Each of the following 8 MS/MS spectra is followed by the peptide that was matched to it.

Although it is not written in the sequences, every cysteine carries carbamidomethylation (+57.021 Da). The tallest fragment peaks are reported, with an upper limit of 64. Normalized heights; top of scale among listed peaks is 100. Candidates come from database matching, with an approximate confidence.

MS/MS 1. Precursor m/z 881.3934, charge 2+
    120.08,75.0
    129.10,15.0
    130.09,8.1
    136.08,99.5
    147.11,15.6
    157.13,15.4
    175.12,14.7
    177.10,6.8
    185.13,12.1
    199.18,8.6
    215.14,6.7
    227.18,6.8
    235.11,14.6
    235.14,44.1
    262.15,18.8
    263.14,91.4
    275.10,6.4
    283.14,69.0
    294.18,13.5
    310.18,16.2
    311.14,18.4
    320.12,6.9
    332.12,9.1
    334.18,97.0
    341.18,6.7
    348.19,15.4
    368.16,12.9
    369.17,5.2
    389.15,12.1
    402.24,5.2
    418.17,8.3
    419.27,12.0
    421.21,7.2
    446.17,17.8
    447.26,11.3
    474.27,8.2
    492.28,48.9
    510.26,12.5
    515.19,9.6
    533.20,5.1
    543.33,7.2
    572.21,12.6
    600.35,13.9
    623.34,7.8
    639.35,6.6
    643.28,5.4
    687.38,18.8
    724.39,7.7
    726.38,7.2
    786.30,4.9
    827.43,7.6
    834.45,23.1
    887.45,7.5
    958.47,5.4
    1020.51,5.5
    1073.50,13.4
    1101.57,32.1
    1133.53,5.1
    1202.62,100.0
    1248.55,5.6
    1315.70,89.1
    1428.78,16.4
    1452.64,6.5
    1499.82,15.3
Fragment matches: F immonium at 120.08 | y1-H2O at 129.10 | y1-NH3 at 130.09 | Y immonium at 136.08 | y1 at 147.11 | b2 at 275.10 | y2 at 294.18 | b3 at 332.12 | b4 at 389.15 | a5 at 418.17 | b5 at 446.17 | y4-H2O at 474.27 | y4 at 492.28 | b6-H2O at 515.19 | b6 at 533.20 | b7-H2O at 572.21 | y5 at 639.35 | y6 at 726.38 | b9-H2O at 786.30 | y7 at 827.43 | y8 at 958.47 | y9 at 1073.50
Hits:
* [Gln->pyro-Glu]-QYGGGSGVDMTSFPTFK, 99%
Modified residues: cyclisation to pyroglutamate on the N-terminus
Cleavages seen: 13 of 16
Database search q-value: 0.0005

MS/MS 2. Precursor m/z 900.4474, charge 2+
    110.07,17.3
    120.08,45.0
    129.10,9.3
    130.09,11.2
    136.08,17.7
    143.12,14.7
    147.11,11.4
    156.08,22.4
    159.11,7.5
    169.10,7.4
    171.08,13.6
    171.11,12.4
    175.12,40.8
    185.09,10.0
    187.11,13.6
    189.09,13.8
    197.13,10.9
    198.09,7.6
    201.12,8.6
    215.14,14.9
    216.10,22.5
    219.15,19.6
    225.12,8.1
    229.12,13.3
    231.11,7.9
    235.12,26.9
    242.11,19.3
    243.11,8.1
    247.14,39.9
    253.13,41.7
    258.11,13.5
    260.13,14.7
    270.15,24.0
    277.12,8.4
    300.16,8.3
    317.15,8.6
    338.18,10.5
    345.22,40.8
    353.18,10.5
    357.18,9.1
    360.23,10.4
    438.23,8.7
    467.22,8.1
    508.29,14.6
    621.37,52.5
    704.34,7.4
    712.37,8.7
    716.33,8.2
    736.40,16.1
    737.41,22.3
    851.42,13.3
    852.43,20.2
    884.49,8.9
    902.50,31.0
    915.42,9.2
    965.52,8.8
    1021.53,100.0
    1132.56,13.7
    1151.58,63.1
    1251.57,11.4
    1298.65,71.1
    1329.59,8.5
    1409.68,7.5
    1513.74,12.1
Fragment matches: F immonium at 120.08 | Y immonium at 136.08 | a2 at 159.11 | b2-H2O at 169.10 | y1 at 175.12 | b2 at 187.11 | b3-H2O at 270.15 | TSQ internal at 317.15 | y3 at 345.22 | b4-H2O at 357.18 | y4 at 508.29 | y5 at 621.37 | y6 at 736.40 | y7 at 851.42 | y9 at 1021.53 | y10-H2O at 1132.56
Hits:
* VSTSQFEGLDDLYGLR, 99%
Modified residues: none
Cleavages seen: 8 of 15
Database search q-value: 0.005

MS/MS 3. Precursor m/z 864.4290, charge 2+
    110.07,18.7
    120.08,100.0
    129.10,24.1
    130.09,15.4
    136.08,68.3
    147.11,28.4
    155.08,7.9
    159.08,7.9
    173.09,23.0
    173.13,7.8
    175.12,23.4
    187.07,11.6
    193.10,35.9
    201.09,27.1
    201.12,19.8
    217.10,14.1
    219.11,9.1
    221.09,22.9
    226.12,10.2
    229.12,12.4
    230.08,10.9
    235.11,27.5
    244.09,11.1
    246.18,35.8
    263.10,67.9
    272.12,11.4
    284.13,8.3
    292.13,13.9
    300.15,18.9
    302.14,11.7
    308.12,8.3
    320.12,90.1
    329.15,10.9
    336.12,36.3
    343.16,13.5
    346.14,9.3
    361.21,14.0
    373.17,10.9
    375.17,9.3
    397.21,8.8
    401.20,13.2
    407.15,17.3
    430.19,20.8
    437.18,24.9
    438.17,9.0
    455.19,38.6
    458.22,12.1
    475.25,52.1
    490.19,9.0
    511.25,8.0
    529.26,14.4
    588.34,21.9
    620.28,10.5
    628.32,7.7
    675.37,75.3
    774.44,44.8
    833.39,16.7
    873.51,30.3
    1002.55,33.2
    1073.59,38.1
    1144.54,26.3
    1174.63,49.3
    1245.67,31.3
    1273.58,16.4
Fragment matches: F immonium at 120.08 | y1-H2O at 129.10 | y1-NH3 at 130.09 | Y immonium at 136.08 | y1 at 147.11 | AT-H2O internal at 155.08 | AT internal at 173.09 | SI-CO internal at 173.13 | GY-CO internal at 193.10 | AE internal at 201.09 | SI internal at 201.12 | GY internal at 221.09 | EV internal at 229.12 | ND internal at 230.08 | a2 at 235.11 | y2 at 246.18 | b2 at 263.10 | TAE-H2O internal at 284.13 | a3 at 292.13 | AEV internal at 300.15 | TAE internal at 302.14 | b3 at 320.12 | NDV internal at 329.15 | DGY internal at 336.12 | IND internal at 343.16 | y3 at 361.21 | ATAE internal at 373.17 | TAEV internal at 401.20 | DGYA internal at 407.15 | SIND internal at 430.19 | y4-NH3 at 458.22 | y4 at 475.25 | y5 at 588.34 | y6 at 675.37 | y7 at 774.44 | y8 at 873.51 | y9 at 1002.55 | y10 at 1073.59 | y11 at 1174.63 | y12 at 1245.67
Hits:
* FDGYATAEVVSINDVK, 99%
Modified residues: none
Cleavages seen: 14 of 15
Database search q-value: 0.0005

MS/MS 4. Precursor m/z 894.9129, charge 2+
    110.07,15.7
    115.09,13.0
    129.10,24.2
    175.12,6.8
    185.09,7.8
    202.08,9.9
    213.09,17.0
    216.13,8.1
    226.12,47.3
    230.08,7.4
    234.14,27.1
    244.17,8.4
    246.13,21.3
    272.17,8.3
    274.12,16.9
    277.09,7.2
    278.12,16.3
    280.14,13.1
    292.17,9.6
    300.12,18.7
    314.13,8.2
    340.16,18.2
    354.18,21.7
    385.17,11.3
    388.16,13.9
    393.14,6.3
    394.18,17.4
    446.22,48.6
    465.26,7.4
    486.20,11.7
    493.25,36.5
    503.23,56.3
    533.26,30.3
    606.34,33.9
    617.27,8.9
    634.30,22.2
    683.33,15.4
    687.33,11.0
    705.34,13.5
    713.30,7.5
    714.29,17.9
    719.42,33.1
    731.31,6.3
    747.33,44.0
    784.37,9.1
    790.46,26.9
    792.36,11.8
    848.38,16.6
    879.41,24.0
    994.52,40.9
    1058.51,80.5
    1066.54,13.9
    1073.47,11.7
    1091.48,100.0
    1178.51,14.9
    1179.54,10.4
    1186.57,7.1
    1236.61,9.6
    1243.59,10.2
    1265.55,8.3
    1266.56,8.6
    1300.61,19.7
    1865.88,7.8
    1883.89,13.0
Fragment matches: y1 at 175.12 | GAP internal at 226.12 | a2 at 246.13 | y2 at 272.17 | b2 at 274.12 | b3 at 388.16 | y6-CH4SO at 683.33 | b8-H2O at 713.30 | b8-NH3 at 714.29 | b8 at 731.31 | y6 at 747.33 | y7-CH4SO at 784.37 | y7 at 848.38 | y9 at 1058.51 | y11 at 1186.57 | y13-CH4SO at 1236.61 | y12 at 1243.59 | y13 at 1300.61
Hits:
* CLNTGGGAPLTPAM[Oxidation]CPR, 99%
Modified residues: oxidation on M14
Cleavages seen: 10 of 16
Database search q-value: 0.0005

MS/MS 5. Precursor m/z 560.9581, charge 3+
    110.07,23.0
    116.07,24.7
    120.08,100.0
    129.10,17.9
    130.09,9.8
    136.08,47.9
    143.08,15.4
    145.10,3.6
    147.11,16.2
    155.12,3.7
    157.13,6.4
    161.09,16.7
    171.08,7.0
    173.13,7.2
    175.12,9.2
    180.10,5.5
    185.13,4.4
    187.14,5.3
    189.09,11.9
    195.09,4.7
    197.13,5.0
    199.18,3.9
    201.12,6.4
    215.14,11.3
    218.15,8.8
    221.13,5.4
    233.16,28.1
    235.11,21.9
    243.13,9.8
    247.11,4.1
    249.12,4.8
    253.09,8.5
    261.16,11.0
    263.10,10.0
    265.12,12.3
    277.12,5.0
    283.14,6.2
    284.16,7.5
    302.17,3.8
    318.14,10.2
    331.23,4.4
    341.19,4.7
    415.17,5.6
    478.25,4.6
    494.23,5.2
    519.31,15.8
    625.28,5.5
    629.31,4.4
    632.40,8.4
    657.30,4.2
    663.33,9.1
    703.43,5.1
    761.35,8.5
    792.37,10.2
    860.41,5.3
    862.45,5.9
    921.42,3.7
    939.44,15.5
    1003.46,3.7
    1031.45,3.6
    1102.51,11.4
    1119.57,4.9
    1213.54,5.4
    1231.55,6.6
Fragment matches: H immonium at 110.07 | y1-H2O at 129.10 | y1-NH3 at 130.09 | Y immonium at 136.08 | y1 at 147.11 | y2-NH3 at 201.12 | y2 at 218.15 | IST-H2O internal at 284.16 | IST internal at 302.17 | y3 at 331.23 | b4 at 494.23 | y5 at 519.31 | a5 at 629.31 | y6 at 632.40 | b5 at 657.30 | y7 at 703.43 | b9-H2O at 1031.45
Hits:
* IQHDYYGTAISTLAK, 99%
Modified residues: none
Cleavages seen: 8 of 14
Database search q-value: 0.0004

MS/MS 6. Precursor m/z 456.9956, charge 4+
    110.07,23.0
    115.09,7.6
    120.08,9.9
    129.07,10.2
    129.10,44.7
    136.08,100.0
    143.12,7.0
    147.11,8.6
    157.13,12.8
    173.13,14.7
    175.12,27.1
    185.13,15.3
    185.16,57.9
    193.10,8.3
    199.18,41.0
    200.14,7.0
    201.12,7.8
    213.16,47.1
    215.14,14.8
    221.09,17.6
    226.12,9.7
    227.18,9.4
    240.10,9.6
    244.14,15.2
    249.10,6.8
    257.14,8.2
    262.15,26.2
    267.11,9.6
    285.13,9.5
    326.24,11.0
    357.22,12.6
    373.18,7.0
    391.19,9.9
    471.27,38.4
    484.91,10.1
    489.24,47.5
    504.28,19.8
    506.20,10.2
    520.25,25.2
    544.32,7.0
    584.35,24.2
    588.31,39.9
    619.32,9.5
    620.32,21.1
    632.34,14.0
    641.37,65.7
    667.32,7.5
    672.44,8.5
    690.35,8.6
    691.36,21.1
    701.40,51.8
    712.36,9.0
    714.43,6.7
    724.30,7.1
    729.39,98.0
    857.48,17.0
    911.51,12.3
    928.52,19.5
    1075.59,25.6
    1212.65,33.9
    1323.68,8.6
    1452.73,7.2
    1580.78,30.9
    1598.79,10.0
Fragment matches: H immonium at 110.07 | F immonium at 120.08 | y1 at 175.12 | a2 at 199.18 | b2 at 227.18 | y2-H2O at 244.14 | y2 at 262.15 | y3-H2O at 373.18 | y3 at 391.19 | y4 at 504.28 | b10-H2O++ at 588.31 | y5 at 632.34 | y6-NH3 at 712.36 | y6 at 729.39 | y7 at 857.48 | y8 at 928.52 | y9 at 1075.59 | y10 at 1212.65 | y11-H2O at 1323.68 | y12-NH3 at 1452.73 | y13-H2O at 1580.78 | y13 at 1598.79
Hits:
* LLEQEHFAKPQIESR, 99%
Modified residues: none
Cleavages seen: 11 of 14
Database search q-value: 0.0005

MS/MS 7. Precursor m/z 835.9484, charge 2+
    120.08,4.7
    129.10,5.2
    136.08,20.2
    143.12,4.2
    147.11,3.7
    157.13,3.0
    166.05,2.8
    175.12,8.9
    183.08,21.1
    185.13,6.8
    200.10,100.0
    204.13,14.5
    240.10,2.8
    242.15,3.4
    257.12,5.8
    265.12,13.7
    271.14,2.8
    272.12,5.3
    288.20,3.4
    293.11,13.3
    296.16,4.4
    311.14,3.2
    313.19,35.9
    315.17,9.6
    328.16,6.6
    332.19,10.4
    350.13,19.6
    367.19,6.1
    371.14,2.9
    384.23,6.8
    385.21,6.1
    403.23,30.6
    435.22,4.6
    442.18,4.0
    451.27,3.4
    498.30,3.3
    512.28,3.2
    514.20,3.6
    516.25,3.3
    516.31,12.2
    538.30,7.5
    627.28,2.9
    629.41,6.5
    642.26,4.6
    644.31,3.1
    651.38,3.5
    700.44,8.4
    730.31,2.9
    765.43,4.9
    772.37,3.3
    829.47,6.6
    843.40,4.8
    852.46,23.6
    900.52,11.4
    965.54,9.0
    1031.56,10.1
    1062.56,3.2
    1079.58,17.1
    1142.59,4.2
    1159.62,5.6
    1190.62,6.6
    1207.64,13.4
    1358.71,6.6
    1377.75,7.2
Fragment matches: y1-H2O at 129.10 | y1 at 147.11 | IA-CO internal at 157.13 | b2-NH3 at 183.08 | IA internal at 185.13 | b2 at 200.10 | y2 at 204.13 | QI internal at 242.15 | QQ internal at 257.12 | AEA internal at 272.12 | b3-NH3 at 296.16 | b3 at 313.19 | y3-NH3 at 315.17 | AQQ internal at 328.16 | y3 at 332.19 | b4-NH3 at 367.19 | b4 at 384.23 | AEAL internal at 385.21 | y4 at 403.23 | b5 at 512.28 | y5 at 516.31 | y7 at 700.44 | y8 at 829.47 | y9 at 900.52 | y10 at 1031.56 | y11-NH3 at 1142.59 | y11 at 1159.62 | y13 at 1358.71
Hits:
* AQIAQQMAEALIAQGK, 99%
Modified residues: none
Cleavages seen: 13 of 15
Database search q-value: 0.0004

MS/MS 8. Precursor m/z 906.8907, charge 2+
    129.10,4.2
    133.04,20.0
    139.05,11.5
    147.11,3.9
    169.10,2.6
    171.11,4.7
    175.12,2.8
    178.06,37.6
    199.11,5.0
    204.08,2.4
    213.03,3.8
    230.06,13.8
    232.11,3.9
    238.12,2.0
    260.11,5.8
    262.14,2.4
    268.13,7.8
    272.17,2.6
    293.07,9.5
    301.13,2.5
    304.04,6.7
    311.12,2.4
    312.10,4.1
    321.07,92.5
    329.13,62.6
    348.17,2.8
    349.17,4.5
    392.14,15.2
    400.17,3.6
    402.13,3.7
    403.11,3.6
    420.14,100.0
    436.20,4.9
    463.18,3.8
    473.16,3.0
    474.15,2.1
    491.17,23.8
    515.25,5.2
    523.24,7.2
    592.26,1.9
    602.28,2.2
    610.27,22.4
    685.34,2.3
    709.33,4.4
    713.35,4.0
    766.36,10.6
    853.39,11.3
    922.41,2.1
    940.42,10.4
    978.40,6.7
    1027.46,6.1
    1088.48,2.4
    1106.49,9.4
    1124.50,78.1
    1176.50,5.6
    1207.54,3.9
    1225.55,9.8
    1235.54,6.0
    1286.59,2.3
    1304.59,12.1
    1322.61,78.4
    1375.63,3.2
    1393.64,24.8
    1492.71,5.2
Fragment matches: y1-H2O at 129.10 | a1 at 133.04 | y1 at 147.11 | AP internal at 169.10 | VA internal at 171.11 | PT internal at 199.11 | CV-CO internal at 232.11 | CV internal at 260.11 | y2 at 262.14 | a2 at 293.07 | b2 at 321.07 | y3 at 349.17 | a3 at 392.14 | b3-H2O at 402.13 | b3 at 420.14 | y4 at 436.20 | a4 at 463.18 | b4-H2O at 473.16 | b4 at 491.17 | PSSSGV internal at 515.25 | y5 at 523.24 | y6-H2O at 592.26 | y6 at 610.27 | y7 at 709.33 | y8 at 766.36 | y9 at 853.39 | y10-H2O at 922.41 | y10 at 940.42 | y11 at 1027.46 | y12-H2O at 1106.49 | y12 at 1124.50 | y13-H2O at 1207.54 | y13 at 1225.55 | y14-H2O at 1304.59 | y14 at 1322.61 | y15-H2O at 1375.63 | y15 at 1393.64 | y16 at 1492.71
Hits:
* CCVAPTPSSSGVSSSSDK, 99%
Modified residues: only the fixed ones
Cleavages seen: 16 of 17
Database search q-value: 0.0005

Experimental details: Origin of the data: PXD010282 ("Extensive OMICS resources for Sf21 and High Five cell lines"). Organisms in this study: Spodoptera frugiperda and Trichoplusia ni. Proteolytic enzyme: trypsin. Charge deconvolution was applied to those fragments whose charge was readable.